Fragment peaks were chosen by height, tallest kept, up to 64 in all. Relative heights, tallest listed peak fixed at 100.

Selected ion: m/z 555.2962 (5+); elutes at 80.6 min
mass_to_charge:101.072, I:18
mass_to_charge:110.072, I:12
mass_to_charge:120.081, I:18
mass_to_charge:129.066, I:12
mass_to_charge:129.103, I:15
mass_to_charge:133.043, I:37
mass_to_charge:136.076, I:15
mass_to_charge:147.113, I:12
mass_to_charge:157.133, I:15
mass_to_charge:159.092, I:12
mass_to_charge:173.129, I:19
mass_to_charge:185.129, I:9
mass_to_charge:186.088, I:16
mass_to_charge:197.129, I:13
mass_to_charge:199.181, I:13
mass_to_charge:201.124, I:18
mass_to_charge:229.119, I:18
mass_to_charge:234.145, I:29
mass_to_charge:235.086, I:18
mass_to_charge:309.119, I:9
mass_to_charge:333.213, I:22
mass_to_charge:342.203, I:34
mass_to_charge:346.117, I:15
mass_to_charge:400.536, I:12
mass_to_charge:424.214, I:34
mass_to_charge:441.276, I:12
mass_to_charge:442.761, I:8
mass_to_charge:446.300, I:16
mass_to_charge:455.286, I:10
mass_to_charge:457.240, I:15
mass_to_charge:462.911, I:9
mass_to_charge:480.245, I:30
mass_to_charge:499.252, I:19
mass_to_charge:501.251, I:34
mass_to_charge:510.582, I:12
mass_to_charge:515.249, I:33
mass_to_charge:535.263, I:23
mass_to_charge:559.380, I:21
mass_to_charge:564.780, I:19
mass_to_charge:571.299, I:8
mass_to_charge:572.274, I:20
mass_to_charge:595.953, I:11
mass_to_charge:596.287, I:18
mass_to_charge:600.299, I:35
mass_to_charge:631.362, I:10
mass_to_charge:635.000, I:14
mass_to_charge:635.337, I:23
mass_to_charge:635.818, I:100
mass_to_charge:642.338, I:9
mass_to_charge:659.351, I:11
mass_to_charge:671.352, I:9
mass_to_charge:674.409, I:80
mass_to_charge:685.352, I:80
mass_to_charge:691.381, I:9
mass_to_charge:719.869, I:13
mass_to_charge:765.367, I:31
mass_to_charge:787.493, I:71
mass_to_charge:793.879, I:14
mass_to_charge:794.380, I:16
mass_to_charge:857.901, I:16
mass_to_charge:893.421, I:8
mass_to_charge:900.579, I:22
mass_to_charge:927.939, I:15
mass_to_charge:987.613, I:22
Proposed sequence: DDRGHTPLHVAAVC[+57.0215]GQASLIDLLVSK
Posterior probability: 0.99
PTMs: carbamidomethylation on C14
Theoretical neutral mass: 2771.4388 Da
Intensity explained: 73%
Cleavages seen: 17 of 25
Protein match: Ankyrin repeat domain-containing protein 27 (ANKRD27, Q96NW4)
Location: 460-485
Observed mass: 2771.445 Da
Labelled peaks: imm(Q) at 101.072, imm(H) at 110.072, y1-H2O at 129.103, imm(C(cam)) at 133.043, y1 at 147.113, int SL-CO at 173.129, int GQ at 186.088, int SL at 201.124, int ID at 229.119, y2 at 234.145, y3 at 333.213, int LID at 342.203, int C[+57.0215]GQ at 346.117, b11 3+ at 400.536, b12 3+ at 424.214, y4 at 446.300, int LIDL at 455.286, b13 3+ at 457.240, b14 3+ at 510.582, b9 2+ at 515.249, y5 at 559.380, b10 2+ at 564.780, b16 3+ at 572.274, b17 3+ at 595.953, b17 3+ 13C at 596.287, b11 2+ at 600.299, b12 2+ at 635.818, y6 at 674.409, b13 2+ at 685.352, b14 2+ at 765.367, y7 at 787.493, b15 2+ at 793.879, b15 2+ 13C at 794.380, b16 2+ at 857.901, b17 2+ at 893.421, y8 at 900.579, b18-H2O 2+ at 927.939, y9 at 987.613

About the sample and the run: The sample derives from Homo sapiens. Experimental condition: extract: whole proteome; method: triplex SILAC (light/medium/heavy), basic reversed-phase fractionation, Q Exactive; silac mix: light DMSO, medium lenalidomide 1 uM, heavy lenalidomide 10 uM; fraction: 05. Peptides were generated by digestion with trypsin. Fragmentation | HCD.